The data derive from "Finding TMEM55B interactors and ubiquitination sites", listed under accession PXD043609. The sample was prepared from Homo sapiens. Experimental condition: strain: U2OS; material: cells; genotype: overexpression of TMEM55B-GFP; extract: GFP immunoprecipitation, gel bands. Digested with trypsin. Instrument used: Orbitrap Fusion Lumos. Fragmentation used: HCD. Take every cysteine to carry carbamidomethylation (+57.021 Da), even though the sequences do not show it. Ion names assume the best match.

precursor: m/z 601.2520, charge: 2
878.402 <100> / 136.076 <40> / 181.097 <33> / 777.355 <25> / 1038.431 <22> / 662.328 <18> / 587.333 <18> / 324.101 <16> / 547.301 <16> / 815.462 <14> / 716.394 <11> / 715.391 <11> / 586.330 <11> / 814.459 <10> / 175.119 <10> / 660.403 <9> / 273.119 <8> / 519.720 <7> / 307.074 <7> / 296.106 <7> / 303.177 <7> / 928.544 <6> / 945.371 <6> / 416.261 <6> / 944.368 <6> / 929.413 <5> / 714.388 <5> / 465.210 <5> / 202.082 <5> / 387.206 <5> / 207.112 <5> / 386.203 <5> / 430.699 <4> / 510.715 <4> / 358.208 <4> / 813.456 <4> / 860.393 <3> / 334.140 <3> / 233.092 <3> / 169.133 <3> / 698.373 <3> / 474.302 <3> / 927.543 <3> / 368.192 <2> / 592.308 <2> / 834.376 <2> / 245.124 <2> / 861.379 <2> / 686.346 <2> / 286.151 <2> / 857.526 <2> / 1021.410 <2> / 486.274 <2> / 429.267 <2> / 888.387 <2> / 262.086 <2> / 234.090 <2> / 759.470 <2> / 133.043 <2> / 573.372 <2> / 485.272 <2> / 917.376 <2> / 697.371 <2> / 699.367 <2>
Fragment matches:
133.04 imm. C(cam)
136.08 imm. Y
175.12 y1
234.09 internal-CT-28
262.09 internal-CT
286.15 y2-17
296.11 a2
303.18 y2
324.10 b2
416.26 y3
430.70 y7-18^2
510.72 y8-18^2
519.72 y8^2
547.30 y4
662.33 y5
777.36 y6
860.39 y7-18
861.38 y7-17
878.40 y7
1021.41 y8-17
1038.43 y8
Interpretation: YCTDDMLQR [almost certain, 99%]
Mods: only the fixed ones | Intensity explained: 55% | Cleavages seen: 8 of 8 | Neutral mass: 1200.489 Da | Order taken from the database: none